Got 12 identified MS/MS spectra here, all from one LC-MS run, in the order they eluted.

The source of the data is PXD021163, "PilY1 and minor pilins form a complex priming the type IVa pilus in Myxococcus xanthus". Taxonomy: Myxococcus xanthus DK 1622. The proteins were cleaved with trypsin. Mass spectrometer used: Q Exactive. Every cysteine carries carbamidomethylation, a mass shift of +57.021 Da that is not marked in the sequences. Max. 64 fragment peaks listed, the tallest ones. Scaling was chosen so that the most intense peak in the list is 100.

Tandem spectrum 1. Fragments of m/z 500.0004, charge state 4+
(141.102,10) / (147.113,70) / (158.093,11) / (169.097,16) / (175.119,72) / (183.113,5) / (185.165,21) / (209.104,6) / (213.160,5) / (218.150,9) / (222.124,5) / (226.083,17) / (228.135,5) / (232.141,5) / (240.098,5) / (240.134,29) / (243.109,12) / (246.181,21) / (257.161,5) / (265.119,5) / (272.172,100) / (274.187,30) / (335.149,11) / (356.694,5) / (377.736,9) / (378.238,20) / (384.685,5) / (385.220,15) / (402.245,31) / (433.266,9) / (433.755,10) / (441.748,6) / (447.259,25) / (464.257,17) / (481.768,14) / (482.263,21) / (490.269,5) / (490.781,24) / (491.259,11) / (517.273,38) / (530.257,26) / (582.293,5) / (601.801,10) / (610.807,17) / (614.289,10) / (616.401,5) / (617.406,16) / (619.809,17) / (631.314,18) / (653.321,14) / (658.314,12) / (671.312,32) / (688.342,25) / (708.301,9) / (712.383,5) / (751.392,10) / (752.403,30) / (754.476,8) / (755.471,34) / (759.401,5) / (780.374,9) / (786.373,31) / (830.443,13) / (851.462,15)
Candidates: {"EKGTQALAHGSTGAGNDQVR": "90%"}
Mods: none; Calculated monoisotopic mass: 1995.9722 Da; Explained intensity: 33%; Order not fixed by the main ion series: E1-G13
Interpreted peaks: 158.093 -> y1-NH3; 175.119 -> y1; 240.134 -> b2-H2O; 243.109 -> int(AGN); 257.161 -> y2-NH3; 274.187 -> y2; 385.220 -> y3-NH3; 402.245 -> y3; 517.273 -> y4; 582.293 -> b12-H2O++; 610.807 -> b13-H2O++; 614.289 -> y5-NH3; 619.809 -> b13++; 631.314 -> y5; 671.312 -> y6-NH3; 688.342 -> y6

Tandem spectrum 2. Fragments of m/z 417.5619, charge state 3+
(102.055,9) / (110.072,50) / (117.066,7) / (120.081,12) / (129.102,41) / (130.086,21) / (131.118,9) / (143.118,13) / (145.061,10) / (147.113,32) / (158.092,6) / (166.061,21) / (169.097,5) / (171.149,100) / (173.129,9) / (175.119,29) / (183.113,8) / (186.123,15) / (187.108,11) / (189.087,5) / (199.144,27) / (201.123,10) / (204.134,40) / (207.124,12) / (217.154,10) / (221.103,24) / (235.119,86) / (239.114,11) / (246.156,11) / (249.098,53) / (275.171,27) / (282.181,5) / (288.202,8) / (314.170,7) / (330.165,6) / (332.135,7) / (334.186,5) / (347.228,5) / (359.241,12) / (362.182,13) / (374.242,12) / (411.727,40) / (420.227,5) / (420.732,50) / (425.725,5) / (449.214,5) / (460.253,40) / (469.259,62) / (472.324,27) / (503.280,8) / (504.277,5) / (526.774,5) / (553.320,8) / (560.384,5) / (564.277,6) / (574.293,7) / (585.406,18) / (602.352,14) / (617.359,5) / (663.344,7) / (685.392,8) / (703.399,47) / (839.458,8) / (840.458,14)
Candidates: {"VVDPHTVEVAGK": "99%"}
Mods: none; Calculated monoisotopic mass: 1249.6667 Da; Explained intensity: 72%; Order not fixed by the main ion series: none
Interpreted peaks: 102.055 -> E immonium; 110.072 -> H immonium; 129.102 -> y1-H2O; 130.086 -> y1-NH3; 147.113 -> y1; 171.149 -> a2; 173.129 -> int(TV-CO); 183.113 -> int(TV-H2O); 186.123 -> y2-H2O; 187.108 -> y2-NH3; 199.144 -> b2; 201.123 -> int(TV); 204.134 -> y2; 207.124 -> int(PH-CO); 221.103 -> int(HT-H2O); 235.119 -> int(PH); 239.114 -> int(HT); 275.171 -> y3; 314.170 -> b3; 330.165 -> int(TVE); 374.242 -> y4; 411.727 -> y8-H2O++; 420.732 -> y8++; 449.214 -> int(VDPH); 460.253 -> y9-H2O++; 469.259 -> y9++; 503.280 -> y5; 526.774 -> y10++; 564.277 -> int(PHTVE); 602.352 -> y6; 663.344 -> int(PHTVEV); 685.392 -> y7-H2O; 703.399 -> y7; 840.458 -> y8

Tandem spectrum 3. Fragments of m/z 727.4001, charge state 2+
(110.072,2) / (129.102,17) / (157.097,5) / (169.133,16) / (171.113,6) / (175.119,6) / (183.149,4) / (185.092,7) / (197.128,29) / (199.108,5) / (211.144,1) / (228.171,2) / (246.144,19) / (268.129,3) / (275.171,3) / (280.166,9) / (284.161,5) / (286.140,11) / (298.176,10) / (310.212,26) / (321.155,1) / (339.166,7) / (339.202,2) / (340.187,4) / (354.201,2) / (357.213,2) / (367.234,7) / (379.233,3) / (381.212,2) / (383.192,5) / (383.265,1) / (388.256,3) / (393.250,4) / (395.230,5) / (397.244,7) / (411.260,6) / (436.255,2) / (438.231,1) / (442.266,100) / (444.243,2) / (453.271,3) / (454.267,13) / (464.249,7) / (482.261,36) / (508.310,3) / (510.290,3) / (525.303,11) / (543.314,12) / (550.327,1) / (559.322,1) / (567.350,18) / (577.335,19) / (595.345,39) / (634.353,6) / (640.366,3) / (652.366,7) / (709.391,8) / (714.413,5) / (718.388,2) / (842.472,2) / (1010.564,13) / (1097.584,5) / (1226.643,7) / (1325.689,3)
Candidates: {"KVESPAGAPVELTR": "90%"}
Mods: none; Calculated monoisotopic mass: 1452.7936 Da; Explained intensity: 9%; Order not fixed by the main ion series: K1-V2, P5-A6, G7-A8, P9-T13
Interpreted peaks: 175.119 -> y1; 211.144 -> b2-NH3; 228.171 -> b2; 339.202 -> b3-H2O; 340.187 -> b3-NH3; 357.213 -> b3; 444.243 -> b4; 714.413 -> y6; 842.472 -> y8; 1010.564 -> y10; 1097.584 -> y11; 1226.643 -> y12

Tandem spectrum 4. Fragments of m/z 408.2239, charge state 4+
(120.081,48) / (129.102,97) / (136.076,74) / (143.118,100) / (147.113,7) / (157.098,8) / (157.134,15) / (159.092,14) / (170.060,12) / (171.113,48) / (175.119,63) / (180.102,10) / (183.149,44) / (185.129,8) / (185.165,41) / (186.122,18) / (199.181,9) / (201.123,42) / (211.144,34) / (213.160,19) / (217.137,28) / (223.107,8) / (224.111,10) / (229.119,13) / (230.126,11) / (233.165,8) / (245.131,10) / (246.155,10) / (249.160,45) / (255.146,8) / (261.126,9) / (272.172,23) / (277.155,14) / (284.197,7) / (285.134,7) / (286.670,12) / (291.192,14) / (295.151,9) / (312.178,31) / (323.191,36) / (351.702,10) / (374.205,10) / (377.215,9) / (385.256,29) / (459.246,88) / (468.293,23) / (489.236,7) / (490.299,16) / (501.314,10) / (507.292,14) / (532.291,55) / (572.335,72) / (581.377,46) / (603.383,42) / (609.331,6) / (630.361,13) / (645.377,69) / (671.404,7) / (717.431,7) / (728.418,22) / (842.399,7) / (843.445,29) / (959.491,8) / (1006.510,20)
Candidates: {"VEGKPLYDGVIFHR": "99%"}
Mods: none; Calculated monoisotopic mass: 1628.8675 Da; Explained intensity: 34%; Order not fixed by the main ion series: V1-E2, G3-L6
Interpreted peaks: 120.081 -> F immonium; 136.076 -> Y immonium; 175.119 -> y1; 201.123 -> a2; 229.119 -> b2; 230.126 -> y3++; 286.670 -> y4++; 295.151 -> y2-NH3; 312.178 -> y2; 374.205 -> int(PLY); 459.246 -> y3; 489.236 -> int(PLYD); 572.335 -> y4; 671.404 -> y5; 728.418 -> y6; 843.445 -> y7; 959.491 -> b9; 1006.510 -> y8

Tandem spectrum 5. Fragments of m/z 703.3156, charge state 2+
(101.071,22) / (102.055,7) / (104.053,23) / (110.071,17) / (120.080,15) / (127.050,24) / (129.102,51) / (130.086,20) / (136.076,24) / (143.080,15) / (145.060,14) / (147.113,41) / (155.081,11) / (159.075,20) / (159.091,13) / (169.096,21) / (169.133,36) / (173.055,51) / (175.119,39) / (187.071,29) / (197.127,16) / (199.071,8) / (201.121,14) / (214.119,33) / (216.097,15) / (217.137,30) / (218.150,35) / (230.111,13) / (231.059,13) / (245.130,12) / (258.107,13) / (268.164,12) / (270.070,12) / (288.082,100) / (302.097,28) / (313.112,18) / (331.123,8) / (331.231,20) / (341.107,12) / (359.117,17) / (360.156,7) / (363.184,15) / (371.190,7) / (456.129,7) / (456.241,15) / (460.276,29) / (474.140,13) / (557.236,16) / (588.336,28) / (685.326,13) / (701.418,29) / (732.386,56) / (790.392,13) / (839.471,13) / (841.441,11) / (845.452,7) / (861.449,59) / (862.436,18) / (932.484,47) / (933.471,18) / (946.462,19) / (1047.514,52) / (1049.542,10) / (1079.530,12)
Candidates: {"GDDADACLQELAK": "99%"}
Mods: only the fixed ones; Calculated monoisotopic mass: 1404.6191 Da; Explained intensity: 55%; Order not fixed by the main ion series: G1-D2
Interpreted peaks: 101.071 -> Q immonium; 102.055 -> E immonium; 129.102 -> y1-H2O; 130.086 -> y1-NH3; 145.060 -> a2; 147.113 -> y1; 159.075 -> int(DA-CO); 173.055 -> b2; 187.071 -> int(DA); 201.121 -> y2-NH3; 218.150 -> y2; 230.111 -> int(QE-CO); 231.059 -> int(DD); 258.107 -> int(QE); 270.070 -> b3-H2O; 288.082 -> b3; 302.097 -> int(DDA); 331.123 -> a4; 331.231 -> y3; 341.107 -> b4-H2O; 359.117 -> b4; 371.190 -> int(LQE); 460.276 -> y4; 588.336 -> y5; 701.418 -> y6; 861.449 -> y7; 932.484 -> y8; 1047.514 -> y9

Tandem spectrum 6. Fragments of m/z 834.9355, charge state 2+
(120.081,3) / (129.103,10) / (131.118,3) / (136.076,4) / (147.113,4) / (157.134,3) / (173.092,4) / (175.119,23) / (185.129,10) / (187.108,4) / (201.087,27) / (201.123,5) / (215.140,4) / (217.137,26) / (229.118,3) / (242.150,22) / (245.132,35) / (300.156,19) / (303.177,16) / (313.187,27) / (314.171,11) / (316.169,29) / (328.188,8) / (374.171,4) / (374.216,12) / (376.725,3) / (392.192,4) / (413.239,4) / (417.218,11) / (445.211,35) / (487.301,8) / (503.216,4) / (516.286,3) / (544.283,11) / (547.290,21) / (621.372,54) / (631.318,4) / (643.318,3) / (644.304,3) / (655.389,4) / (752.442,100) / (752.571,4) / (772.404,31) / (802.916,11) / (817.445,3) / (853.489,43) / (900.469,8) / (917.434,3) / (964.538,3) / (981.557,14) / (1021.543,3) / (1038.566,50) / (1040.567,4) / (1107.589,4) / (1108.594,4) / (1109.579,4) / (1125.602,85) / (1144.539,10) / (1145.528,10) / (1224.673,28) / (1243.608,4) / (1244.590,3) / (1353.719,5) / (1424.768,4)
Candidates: {"MLAEVSGQTPPAIAGAR": "90%"}
Mods: none; Calculated monoisotopic mass: 1667.8665 Da; Explained intensity: 76%; Order not fixed by the main ion series: M1-L2, P11-A12, G15-A16
Interpreted peaks: 157.134 -> int(LA-CO); 173.092 -> int(AE-CO); 175.119 -> y1; 185.129 -> int(LA); 187.108 -> int(VS); 201.087 -> int(AE); 201.123 -> int(EV-CO); 217.137 -> a2; 229.118 -> int(EV); 242.150 -> int(IAG); 245.132 -> b2; 300.156 -> int(AEV); 303.177 -> y3; 313.187 -> int(AIAG); 314.171 -> int(LAE); 316.169 -> b3; 374.171 -> int(SGQT); 374.216 -> y4; 376.725 -> y8++; 413.239 -> int(LAEV); 417.218 -> a4; 445.211 -> b4; 487.301 -> y5; 516.286 -> a5; 544.283 -> b5; 631.318 -> b6; 655.389 -> y7; 752.442 -> y8; 853.489 -> y9; 917.434 -> b9; 981.557 -> y10; 1021.543 -> y11-NH3; 1038.566 -> y11; 1107.589 -> y12-H2O; 1108.594 -> y12-H2O isotope; 1125.602 -> y12; 1224.673 -> y13; 1353.719 -> y14; 1424.768 -> y15

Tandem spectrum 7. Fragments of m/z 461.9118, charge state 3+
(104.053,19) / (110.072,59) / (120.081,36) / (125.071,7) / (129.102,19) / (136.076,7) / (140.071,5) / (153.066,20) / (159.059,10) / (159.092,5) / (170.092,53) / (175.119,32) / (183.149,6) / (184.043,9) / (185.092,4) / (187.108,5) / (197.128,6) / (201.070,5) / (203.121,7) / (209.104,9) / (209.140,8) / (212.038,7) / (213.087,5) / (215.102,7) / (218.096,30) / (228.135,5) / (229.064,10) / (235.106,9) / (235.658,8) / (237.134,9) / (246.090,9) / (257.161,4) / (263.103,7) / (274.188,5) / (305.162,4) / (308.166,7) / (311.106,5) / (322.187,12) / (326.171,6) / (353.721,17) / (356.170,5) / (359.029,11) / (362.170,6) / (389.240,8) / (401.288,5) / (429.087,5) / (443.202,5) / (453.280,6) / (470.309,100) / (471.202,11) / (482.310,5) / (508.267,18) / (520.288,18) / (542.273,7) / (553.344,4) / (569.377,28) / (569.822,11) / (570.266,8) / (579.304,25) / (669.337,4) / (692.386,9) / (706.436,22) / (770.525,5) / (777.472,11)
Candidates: {"NMVDFAHVPVVR": "99%"}
Mods: none; Calculated monoisotopic mass: 1382.7129 Da; Explained intensity: 62%; Order not fixed by the main ion series: N1-M2, D4-F5, P9-V10
Interpreted peaks: 104.053 -> M immonium; 110.072 -> H immonium; 120.081 -> F immonium; 175.119 -> y1; 187.108 -> int(VD-CO); 197.128 -> int(VP); 209.104 -> int(AH); 209.140 -> int(HV-CO); 215.102 -> int(VD); 218.096 -> a2; 229.064 -> b2-NH3; 235.106 -> int(DF-CO); 235.658 -> y4++; 237.134 -> int(HV); 246.090 -> b2; 257.161 -> y2-NH3; 263.103 -> int(DF); 274.188 -> y2; 353.721 -> y6++; 356.170 -> int(FAH); 362.170 -> int(VDF); 389.240 -> y7++; 453.280 -> y4-NH3; 470.309 -> y4; 471.202 -> int(DFAH); 520.288 -> y9++; 569.377 -> y5; 569.822 -> y10++; 706.436 -> y6; 777.472 -> y7

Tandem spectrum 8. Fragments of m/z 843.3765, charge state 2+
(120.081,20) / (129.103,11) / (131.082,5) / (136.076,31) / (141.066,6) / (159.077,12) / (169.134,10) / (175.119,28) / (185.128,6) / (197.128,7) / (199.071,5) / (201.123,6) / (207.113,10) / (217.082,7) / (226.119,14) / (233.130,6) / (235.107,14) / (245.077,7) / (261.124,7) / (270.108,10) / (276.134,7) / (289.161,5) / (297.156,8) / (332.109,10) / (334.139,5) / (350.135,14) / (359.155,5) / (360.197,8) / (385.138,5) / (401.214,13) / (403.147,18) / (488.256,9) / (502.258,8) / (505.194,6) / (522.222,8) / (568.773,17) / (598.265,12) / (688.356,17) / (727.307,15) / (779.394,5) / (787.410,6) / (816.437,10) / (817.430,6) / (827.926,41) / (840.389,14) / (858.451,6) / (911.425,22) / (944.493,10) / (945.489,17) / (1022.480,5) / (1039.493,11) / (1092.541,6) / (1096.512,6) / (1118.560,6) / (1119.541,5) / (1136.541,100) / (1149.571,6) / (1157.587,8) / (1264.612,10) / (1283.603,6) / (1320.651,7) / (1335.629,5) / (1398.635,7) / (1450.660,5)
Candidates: {"ASEDFPQAIEMYER": "99%"}
Mods: none; Calculated monoisotopic mass: 1684.7403 Da; Explained intensity: 53%; Order not fixed by the main ion series: A1-S2, M11-E13
Interpreted peaks: 120.081 -> F immonium; 131.082 -> a2; 136.076 -> Y immonium; 141.066 -> b2-H2O; 159.077 -> b2; 175.119 -> y1; 185.128 -> int(AI); 199.071 -> int(SE-H2O); 217.082 -> int(SE); 226.119 -> int(PQ); 245.077 -> int(ED); 270.108 -> b3-H2O; 297.156 -> int(PQA); 332.109 -> int(SED); 385.138 -> b4-H2O; 403.147 -> b4; 568.773 -> y9++; 598.265 -> y4; 727.307 -> y5; 840.389 -> y6; 911.425 -> y7; 1039.493 -> y8; 1136.541 -> y9; 1283.603 -> y10; 1398.635 -> y11

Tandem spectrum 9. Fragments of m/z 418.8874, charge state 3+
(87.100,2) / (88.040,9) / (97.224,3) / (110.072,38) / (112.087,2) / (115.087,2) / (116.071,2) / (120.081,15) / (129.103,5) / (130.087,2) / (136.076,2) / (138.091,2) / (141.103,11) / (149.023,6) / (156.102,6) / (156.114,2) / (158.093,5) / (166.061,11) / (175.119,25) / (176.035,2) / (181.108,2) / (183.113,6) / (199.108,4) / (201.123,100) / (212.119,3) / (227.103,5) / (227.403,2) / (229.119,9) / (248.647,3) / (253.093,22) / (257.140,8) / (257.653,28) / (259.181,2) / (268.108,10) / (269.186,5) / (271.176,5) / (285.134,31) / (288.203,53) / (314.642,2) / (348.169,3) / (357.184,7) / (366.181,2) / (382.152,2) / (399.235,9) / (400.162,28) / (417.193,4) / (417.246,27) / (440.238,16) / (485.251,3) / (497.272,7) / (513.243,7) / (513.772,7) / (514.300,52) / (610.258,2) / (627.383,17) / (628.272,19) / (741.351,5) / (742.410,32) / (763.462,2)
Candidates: {"DLFHDLPEIR": "99%"}
Mods: none; Calculated monoisotopic mass: 1253.6404 Da; Explained intensity: 85%; Order not fixed by the main ion series: D1-L2
Interpreted peaks: 88.040 -> a1; 110.072 -> H immonium; 112.087 -> R-NH3 immonium; 120.081 -> F immonium; 158.093 -> y1-NH3; 175.119 -> y1; 199.108 -> int(PE-CO); 201.123 -> a2; 227.103 -> int(PE); 229.119 -> b2; 248.647 -> y4-H2O++; 253.093 -> int(HD); 257.140 -> int(FH-CO); 257.653 -> y4++; 271.176 -> y2-NH3; 285.134 -> int(FH); 288.203 -> y2; 314.642 -> b5++; 366.181 -> int(HDL); 399.235 -> y3-H2O; 400.162 -> int(FHD); 417.246 -> y3; 440.238 -> y7++; 485.251 -> a4; 497.272 -> y4-NH3; 513.243 -> b4; 513.772 -> y8++; 514.300 -> y4; 610.258 -> b5-H2O; 627.383 -> y5; 628.272 -> b5; 741.351 -> b6; 742.410 -> y6

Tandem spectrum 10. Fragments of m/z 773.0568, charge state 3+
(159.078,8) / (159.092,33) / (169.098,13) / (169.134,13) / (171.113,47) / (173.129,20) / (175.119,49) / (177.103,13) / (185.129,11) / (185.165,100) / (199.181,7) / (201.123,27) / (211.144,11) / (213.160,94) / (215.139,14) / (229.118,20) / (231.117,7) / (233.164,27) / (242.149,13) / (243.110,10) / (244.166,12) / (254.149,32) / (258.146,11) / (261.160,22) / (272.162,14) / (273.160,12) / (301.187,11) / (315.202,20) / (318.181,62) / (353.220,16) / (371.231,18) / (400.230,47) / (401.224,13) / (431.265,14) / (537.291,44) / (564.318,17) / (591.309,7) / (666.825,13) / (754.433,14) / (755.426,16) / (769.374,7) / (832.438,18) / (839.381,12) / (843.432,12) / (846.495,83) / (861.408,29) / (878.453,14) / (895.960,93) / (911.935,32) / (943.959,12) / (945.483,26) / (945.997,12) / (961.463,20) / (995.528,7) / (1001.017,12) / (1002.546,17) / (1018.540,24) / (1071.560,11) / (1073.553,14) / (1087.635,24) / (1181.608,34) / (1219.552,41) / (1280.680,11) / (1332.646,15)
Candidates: {"AVFLMASTSEVYGDPLVHPQR": "99%"}
Mods: none; Calculated monoisotopic mass: 2316.1573 Da; Explained intensity: 28%; Order not fixed by the main ion series: A1-V2, M5-E10, G13-D14, P15-V17, P19-Q20
Interpreted peaks: 171.113 -> b2; 175.119 -> y1; 318.181 -> b3; 400.230 -> y3; 431.265 -> b4; 537.291 -> y4; 591.309 -> y10++; 846.495 -> y7; 943.959 -> y17++; 1018.540 -> y9; 1181.608 -> y10; 1280.680 -> y11

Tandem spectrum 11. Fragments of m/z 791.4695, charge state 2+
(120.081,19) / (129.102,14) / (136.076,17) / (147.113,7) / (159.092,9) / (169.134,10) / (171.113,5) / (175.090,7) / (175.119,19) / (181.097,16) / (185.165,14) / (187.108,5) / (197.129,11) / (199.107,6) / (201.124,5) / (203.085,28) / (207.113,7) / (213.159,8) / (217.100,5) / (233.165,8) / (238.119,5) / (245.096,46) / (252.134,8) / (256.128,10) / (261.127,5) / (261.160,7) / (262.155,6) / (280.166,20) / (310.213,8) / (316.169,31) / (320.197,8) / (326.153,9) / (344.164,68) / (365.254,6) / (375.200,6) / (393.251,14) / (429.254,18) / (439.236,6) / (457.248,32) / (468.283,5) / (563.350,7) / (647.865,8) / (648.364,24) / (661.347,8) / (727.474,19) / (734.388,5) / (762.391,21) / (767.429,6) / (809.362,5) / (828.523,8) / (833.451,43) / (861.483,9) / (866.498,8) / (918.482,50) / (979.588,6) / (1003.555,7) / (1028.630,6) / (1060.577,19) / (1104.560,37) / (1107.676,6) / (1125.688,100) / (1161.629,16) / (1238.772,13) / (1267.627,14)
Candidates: {"M[Oxidation]PVIPTVTPTGLVLK": "99%"}
Mods: oxidation on M1; Calculated monoisotopic mass: 1580.9212 Da; Explained intensity: 48%; Order not fixed by the main ion series: M1-P2, T6-V7, P9-L14
Interpreted peaks: 129.102 -> y1-H2O; 147.113 -> y1; 181.097 -> b2-CH4SO; 217.100 -> a2; 238.119 -> int(PTG-H2O); 245.096 -> b2; 256.128 -> int(PTG); 280.166 -> b3-CH4SO; 310.213 -> int(PVI); 316.169 -> a3; 326.153 -> b3-H2O; 344.164 -> b3; 393.251 -> b4-CH4SO; 429.254 -> a4; 439.236 -> b4-H2O; 457.248 -> b4; 468.283 -> int(PTGLV); 563.350 -> y11++; 727.474 -> y7; 828.523 -> y8; 1028.630 -> y10; 1107.676 -> y11-H2O; 1125.688 -> y11; 1238.772 -> y12
Probable co-eluting peptide: MALYWGVTGMQVAR [z=2] - 175.119 -> y1; 203.085 -> b2; 661.347 -> y6; 762.391 -> y7; 918.482 -> y9; 1104.560 -> y10; 1267.627 -> y11

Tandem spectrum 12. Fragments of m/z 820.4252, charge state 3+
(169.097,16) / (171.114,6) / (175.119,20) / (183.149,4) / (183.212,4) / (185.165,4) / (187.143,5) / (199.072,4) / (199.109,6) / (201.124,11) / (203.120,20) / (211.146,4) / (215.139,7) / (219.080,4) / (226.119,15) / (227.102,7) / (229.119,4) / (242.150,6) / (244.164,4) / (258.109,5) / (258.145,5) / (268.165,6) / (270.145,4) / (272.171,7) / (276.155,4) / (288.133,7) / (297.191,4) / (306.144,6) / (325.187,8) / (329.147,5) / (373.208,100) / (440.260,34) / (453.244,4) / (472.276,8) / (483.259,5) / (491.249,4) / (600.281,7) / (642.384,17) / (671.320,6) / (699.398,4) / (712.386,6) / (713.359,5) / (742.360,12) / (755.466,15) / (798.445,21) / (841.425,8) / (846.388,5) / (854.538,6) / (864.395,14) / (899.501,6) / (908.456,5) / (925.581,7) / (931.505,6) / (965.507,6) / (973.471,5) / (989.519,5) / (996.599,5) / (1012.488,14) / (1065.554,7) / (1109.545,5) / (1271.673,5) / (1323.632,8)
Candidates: {"GTFMQEAVPAGVGAM[Oxidation]AAVLGLVPEK": "90%"}
Mods: oxidation on M15; Calculated monoisotopic mass: 2458.2600 Da; Explained intensity: 46%; Order not fixed by the main ion series: G1-F3, M4-V8, P9-M15, G20-L21, E24-K25
Interpreted peaks: 226.119 -> int(PAG); 242.150 -> int(AAV); 258.145 -> y2-H2O; 268.165 -> int(AVP); 276.155 -> y2; 288.133 -> b3-H2O; 306.144 -> b3; 325.187 -> int(VPAG); 329.147 -> int(QEA); 373.208 -> y3; 453.244 -> int(PAGVGA); 472.276 -> y4; 642.384 -> y6; 755.466 -> y7; 798.445 -> y17++; 846.388 -> b8-H2O; 854.538 -> y8; 864.395 -> b8; 925.581 -> y9; 996.599 -> y10